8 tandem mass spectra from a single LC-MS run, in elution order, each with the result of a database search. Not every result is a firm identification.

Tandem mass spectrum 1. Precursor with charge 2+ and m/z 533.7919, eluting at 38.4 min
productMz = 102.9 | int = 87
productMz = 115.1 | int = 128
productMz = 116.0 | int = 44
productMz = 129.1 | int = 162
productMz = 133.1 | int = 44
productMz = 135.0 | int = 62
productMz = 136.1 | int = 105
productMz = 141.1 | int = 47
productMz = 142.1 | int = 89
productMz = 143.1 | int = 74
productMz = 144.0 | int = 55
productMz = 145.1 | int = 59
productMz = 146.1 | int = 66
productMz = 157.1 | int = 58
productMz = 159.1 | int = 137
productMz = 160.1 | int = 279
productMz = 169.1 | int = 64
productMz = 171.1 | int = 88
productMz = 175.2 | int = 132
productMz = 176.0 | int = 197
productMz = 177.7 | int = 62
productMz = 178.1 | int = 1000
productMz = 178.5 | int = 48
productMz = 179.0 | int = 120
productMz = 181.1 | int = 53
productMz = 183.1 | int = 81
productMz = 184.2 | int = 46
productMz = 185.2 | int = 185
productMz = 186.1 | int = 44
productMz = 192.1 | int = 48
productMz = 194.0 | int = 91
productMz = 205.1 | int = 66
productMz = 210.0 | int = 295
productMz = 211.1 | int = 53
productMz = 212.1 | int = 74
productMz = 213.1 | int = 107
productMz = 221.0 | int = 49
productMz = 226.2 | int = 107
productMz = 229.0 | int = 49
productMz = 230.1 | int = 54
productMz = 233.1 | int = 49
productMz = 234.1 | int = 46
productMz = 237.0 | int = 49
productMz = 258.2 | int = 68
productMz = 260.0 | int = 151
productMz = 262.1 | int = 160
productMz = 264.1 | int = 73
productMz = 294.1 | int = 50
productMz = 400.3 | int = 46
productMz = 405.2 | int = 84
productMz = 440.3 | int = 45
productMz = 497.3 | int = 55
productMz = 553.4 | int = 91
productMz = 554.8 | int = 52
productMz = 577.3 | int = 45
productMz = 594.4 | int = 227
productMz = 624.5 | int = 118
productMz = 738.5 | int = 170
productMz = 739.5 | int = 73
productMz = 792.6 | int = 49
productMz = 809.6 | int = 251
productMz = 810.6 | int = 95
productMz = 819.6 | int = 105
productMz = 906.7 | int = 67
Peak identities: 175.2 y1, 440.3 y3, 497.3 y4, 738.5 y6, 809.6 y7, 405.2 y7++, 129.1 b2, 258.2 b3, 157.1 y1-H2O, 792.6 y7-NH3, 553.4 b6-NH3, 230.1 a3, 739.5 y6 isotope, 810.6 y7 isotope
Candidate peptides:
* GAEALKGAH[Carbamidomethyl]R | 35%

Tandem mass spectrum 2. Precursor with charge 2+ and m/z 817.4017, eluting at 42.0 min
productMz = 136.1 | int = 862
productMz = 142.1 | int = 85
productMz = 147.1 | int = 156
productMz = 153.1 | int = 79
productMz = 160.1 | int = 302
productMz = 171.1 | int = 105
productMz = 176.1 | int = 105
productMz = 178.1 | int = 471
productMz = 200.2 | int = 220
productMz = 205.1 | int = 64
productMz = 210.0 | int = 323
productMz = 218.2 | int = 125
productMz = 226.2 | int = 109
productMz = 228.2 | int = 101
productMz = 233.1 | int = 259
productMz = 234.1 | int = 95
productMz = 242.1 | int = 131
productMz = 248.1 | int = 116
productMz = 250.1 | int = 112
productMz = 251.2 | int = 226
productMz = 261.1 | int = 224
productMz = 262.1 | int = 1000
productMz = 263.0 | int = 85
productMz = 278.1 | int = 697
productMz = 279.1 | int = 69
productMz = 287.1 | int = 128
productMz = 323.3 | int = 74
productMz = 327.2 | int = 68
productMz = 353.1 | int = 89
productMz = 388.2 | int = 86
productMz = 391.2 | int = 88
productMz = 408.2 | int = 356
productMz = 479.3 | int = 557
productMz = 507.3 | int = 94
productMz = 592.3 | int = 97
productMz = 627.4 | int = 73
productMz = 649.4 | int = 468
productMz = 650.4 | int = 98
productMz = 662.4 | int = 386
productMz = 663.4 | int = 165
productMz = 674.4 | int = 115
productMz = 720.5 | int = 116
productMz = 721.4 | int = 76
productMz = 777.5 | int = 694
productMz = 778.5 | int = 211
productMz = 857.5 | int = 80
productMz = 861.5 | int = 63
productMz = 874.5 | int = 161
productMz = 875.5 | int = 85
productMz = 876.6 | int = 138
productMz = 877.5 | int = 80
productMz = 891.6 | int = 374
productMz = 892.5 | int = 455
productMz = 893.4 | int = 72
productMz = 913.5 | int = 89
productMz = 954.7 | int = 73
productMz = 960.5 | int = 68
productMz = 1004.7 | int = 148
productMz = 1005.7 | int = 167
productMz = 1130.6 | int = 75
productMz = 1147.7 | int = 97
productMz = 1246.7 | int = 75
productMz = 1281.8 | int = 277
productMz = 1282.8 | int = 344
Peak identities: 147.1 y1, 218.2 y2, 388.2 y4, 674.4 y12++, 287.1 b2, 913.5 b7, 1147.7 b9, 1246.7 b10, 200.2 y2-H2O, 1130.6 b9-NH3, 136.1 Y immonium
Candidate peptides:
* [Carbamidomethyl]-DNPQTHYYAVAVAK | 20%
* D[Carbamidomethyl]NPQTHYYAVAVAK | 10%
The peaks do not settle the modification site.

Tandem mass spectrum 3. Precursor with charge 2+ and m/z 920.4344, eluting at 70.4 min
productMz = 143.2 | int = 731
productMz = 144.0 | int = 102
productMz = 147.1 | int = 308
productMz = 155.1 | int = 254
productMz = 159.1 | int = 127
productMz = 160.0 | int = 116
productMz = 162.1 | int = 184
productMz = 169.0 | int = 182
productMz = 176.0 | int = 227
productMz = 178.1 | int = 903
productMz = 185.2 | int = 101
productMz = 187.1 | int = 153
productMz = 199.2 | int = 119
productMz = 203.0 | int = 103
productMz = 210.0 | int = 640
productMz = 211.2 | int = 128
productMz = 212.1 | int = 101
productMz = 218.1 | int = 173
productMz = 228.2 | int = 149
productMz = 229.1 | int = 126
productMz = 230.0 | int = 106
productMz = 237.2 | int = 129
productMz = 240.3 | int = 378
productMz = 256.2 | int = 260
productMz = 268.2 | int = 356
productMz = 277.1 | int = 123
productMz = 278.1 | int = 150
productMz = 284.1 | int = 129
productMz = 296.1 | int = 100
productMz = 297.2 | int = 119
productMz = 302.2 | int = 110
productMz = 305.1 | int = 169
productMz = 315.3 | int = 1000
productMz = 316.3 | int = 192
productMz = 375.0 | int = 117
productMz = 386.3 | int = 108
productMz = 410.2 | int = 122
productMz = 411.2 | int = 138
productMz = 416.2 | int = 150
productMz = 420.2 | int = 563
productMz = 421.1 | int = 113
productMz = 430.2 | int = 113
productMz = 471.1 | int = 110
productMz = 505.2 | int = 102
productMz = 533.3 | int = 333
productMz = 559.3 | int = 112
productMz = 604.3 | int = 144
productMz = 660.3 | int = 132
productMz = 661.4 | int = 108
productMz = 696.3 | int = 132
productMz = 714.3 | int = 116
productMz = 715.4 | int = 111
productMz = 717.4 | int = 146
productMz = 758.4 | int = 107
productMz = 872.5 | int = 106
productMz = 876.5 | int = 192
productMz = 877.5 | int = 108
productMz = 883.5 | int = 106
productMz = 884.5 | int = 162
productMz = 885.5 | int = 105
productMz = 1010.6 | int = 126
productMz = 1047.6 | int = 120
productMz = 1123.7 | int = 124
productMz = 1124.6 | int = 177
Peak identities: 147.1 y1, 218.1 y2, 315.3 y3, 386.3 y4, 1010.6 y9, 1123.7 y10, 305.1 b2, 420.2 b3, 533.3 b4, 604.3 b5, 717.4 b6, 297.2 y3-H2O, 277.1 a2, 505.2 a4, 421.1 b3 isotope
Candidate peptides:
* [Carbamidomethyl]-SC[Carbamidomethyl]DLALLETYC[Carbamidomethyl]AAPAK | 75%

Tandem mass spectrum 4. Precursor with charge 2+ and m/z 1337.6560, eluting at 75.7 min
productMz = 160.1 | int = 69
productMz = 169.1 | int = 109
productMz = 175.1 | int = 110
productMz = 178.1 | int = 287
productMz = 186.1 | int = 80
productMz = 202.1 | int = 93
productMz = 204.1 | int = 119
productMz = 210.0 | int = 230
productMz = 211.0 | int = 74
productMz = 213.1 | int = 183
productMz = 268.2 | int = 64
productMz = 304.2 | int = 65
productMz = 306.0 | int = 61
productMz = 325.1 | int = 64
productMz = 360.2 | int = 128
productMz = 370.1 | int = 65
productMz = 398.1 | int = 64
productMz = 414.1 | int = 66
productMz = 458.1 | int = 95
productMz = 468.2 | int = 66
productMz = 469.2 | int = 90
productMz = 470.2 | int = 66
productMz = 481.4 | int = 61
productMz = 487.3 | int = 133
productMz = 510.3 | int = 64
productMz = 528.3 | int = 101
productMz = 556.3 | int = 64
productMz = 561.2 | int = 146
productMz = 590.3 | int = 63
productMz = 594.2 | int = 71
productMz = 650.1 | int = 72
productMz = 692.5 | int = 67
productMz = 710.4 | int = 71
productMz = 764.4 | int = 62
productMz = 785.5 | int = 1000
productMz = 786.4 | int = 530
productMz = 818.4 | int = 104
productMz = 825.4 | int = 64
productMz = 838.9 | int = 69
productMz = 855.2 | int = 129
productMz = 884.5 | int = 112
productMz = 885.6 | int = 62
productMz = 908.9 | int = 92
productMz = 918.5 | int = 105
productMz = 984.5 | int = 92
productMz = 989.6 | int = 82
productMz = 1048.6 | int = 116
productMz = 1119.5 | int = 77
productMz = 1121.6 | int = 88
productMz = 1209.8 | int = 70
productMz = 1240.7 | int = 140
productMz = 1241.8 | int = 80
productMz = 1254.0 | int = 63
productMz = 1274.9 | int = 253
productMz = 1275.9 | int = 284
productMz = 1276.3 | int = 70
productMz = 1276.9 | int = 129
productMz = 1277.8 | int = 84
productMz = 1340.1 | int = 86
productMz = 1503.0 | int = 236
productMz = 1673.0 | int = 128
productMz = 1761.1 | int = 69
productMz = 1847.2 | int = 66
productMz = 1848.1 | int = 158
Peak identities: 175.1 y1, 487.3 y4, 785.5 y7, 884.5 y8, 1240.7 y11, 1340.1 y12, 1503.0 y13, 1673.0 y15, 1847.2 y17, 202.1 b2, 414.1 b4, 561.2 b5, 469.2 y4-H2O, 556.3 y5-H2O, 1048.6 y20-H2O++, 984.5 b10-H2O, 786.4 y7 isotope, 885.6 y8 isotope, 1241.8 y11 isotope
Candidate peptides:
* SNPDFPAVSSGIYVQEVVPNSPSQR | 99%

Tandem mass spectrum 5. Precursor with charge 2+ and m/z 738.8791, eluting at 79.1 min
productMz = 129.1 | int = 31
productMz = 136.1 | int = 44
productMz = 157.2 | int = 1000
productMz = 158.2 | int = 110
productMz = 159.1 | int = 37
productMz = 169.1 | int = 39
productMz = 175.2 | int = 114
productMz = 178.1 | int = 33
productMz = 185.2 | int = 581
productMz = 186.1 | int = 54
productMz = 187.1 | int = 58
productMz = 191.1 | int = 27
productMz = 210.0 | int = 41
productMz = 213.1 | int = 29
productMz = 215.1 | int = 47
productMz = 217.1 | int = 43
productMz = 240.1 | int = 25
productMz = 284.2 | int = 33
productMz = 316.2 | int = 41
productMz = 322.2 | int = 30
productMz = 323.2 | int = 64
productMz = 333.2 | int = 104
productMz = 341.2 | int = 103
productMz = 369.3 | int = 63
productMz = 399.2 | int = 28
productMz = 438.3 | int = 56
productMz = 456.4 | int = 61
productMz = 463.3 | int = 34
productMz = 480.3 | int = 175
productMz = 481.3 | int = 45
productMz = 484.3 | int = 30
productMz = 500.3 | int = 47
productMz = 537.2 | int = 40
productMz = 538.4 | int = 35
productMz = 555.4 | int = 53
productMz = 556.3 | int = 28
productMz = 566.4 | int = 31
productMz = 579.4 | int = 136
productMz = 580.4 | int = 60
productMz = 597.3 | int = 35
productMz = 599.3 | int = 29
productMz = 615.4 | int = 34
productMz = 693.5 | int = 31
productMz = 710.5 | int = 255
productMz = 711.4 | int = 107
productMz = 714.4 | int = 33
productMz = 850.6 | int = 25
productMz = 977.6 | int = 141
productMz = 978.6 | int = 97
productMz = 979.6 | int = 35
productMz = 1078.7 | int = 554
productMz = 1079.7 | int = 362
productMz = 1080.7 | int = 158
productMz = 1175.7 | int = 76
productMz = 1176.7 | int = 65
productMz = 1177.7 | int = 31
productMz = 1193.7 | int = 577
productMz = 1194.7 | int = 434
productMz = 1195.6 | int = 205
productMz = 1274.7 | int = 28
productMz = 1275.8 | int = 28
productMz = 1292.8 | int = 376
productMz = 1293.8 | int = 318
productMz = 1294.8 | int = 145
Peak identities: 175.2 y1, 333.2 y3, 480.3 y4, 710.5 y6, 977.6 y9, 1078.7 y10, 1193.7 y11, 1292.8 y12, 185.2 b2, 284.2 b3, 399.2 b4, 500.3 b5, 316.2 y3-NH3, 463.3 y4-NH3, 1175.7 y11-H2O, 157.2 a2 or y1-H2O, 579.4 y5 or b6-H2O, 481.3 y4 isotope, 711.4 y6 isotope, 978.6 y9 isotope, 1079.7 y10 isotope, 1194.7 y11 isotope, 1293.8 y12 isotope
Candidate peptides:
* AIVDTN[Ammonia-loss]GIMVFGTR | 75%

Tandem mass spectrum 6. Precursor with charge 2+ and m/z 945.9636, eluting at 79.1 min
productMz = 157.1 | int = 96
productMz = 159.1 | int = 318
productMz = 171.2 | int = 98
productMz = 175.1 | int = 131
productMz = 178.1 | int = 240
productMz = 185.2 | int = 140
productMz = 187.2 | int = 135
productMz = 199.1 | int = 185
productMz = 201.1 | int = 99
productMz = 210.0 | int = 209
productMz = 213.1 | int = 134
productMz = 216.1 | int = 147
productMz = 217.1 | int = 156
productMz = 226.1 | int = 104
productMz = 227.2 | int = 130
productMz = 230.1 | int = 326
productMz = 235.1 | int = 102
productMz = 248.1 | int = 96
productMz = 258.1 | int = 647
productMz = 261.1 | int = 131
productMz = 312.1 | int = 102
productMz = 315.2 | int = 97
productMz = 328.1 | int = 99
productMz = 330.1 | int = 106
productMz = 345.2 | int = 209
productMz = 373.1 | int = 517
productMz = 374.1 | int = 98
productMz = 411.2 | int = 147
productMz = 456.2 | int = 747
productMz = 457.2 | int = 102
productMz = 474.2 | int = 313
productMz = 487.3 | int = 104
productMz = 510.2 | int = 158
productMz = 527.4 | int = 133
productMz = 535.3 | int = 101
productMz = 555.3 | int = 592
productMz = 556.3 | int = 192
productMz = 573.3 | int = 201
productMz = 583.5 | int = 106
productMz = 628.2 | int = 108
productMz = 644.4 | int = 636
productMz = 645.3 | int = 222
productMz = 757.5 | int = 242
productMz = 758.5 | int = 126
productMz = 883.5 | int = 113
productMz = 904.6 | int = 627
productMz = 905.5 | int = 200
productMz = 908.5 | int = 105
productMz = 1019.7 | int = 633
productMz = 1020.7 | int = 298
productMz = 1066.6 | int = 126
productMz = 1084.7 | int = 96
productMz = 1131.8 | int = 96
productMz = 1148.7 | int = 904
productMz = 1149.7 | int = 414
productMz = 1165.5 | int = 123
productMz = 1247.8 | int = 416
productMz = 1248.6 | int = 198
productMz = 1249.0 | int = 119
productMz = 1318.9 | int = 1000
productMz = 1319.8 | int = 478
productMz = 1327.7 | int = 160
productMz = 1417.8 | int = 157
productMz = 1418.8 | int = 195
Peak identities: 175.1 y1, 757.5 y7, 904.6 y8, 1019.7 y9, 1148.7 y10, 1247.8 y11, 1318.9 y12, 1417.8 y13, 258.1 b2, 373.1 b3, 474.2 b4, 573.3 b5, 157.1 y1-H2O, 456.2 b4-H2O, 555.3 b5-H2O, 230.1 a2, 345.2 a3 or y3, 644.4 y6 or b6, 374.1 b3 isotope, 457.2 b4-H2O isotope, 556.3 b5-H2O isotope, 758.5 y7 isotope, 905.5 y8 isotope, 1020.7 y9 isotope, 1149.7 y10 isotope, 1319.8 y12 isotope
Candidate peptides:
* [Carbamidomethyl]-AEDTVAVEDFLGQNGLR | 50%
* AE[Carbamidomethyl]DTVAVEDFLGQNGLR | 15%
The peaks do not settle the modification site.

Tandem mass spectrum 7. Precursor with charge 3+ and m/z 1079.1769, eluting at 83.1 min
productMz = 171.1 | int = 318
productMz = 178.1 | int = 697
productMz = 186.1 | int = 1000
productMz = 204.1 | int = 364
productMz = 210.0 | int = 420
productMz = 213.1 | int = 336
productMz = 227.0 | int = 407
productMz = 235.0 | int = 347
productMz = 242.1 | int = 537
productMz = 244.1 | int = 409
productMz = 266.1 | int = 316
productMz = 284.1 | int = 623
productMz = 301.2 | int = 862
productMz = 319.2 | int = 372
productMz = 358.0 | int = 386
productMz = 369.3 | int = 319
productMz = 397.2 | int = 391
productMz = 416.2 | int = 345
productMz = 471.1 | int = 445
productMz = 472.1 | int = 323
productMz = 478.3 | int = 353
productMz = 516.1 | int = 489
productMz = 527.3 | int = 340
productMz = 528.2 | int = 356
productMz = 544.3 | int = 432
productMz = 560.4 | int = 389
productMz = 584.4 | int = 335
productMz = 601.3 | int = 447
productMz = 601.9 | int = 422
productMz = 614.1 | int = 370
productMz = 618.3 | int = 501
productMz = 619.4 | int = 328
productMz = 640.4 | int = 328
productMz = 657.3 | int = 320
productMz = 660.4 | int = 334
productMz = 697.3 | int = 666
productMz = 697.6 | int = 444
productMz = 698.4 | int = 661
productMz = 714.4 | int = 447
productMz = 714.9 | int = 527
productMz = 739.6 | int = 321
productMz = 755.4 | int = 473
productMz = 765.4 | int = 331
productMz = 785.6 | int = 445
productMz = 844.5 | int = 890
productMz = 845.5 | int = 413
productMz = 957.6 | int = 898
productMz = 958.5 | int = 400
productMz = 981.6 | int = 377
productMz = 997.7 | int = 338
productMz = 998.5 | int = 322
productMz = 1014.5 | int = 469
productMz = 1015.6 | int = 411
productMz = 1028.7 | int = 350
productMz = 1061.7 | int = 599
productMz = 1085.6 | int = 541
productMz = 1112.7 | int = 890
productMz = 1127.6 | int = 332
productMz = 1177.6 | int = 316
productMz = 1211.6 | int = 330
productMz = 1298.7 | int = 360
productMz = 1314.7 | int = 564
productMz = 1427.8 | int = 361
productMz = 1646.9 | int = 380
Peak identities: 319.2 y3, 755.4 y14++, 186.1 b1, 301.2 b2, 527.3 b4, 584.4 b5, 844.5 b7, 957.6 b8, 1085.6 b9, 1314.7 b11, 1427.8 b12, 714.4 b12++, 845.5 b7 isotope, 958.5 b8 isotope
Candidate peptides:
* [Carbamidomethyl]-KDPEGLFLQDNIVAEFSVDENGHM[Oxidation]SATAK | 20%
* K[Carbamidomethyl]DPEGLFLQDNIVAEFSVDENGHM[Oxidation]SATAK | 10%
* KDPE[Carbamidomethyl]GLFLQDNIVAEFSVDENGHM[Oxidation]SATAK | 10%
The peaks do not settle the modification site.

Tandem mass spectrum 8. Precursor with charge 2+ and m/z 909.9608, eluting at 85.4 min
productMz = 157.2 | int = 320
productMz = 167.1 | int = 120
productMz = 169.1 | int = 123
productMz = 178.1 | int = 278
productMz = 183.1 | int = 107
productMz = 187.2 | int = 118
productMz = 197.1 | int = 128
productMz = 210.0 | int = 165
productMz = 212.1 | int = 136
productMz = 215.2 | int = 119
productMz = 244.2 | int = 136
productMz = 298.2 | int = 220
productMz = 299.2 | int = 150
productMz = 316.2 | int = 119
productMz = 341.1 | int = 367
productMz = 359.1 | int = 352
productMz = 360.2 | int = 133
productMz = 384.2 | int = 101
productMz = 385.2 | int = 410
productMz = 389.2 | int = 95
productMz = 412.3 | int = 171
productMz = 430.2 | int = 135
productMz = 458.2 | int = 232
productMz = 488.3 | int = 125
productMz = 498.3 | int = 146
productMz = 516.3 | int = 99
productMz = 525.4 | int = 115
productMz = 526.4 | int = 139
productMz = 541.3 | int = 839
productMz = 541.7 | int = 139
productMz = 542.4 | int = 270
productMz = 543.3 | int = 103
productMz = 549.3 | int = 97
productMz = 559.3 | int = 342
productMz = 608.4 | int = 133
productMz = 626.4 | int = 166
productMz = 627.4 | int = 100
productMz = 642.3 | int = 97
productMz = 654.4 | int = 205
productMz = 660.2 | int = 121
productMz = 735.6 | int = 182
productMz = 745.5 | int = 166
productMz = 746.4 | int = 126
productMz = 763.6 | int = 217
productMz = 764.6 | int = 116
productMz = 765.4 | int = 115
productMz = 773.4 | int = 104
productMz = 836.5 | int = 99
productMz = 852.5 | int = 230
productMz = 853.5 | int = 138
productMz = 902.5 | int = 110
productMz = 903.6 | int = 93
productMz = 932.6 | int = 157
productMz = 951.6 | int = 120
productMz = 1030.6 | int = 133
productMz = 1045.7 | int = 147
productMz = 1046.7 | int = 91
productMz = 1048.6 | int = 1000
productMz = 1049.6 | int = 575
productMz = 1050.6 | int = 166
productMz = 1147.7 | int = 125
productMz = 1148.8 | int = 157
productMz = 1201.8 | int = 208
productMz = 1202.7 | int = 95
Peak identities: 389.2 y3, 852.5 y7, 951.6 y8, 1048.6 y9, 1147.7 y10, 157.2 b1, 244.2 b2, 359.1 b3, 458.2 b4, 559.3 b5, 341.1 b3-H2O, 541.3 b5-H2O, 654.4 b6-H2O, 430.2 a4, 853.5 y7 isotope, 1049.6 y9 isotope
Candidate peptides:
* [Carbamyl]-LSDVTLVPVSC[Carbamidomethyl]SELEK | 90%

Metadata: Proteins were subjected to digestion with trypsin. Fragmentation used: HCD. Fragment tolerance: 0.5 m/z.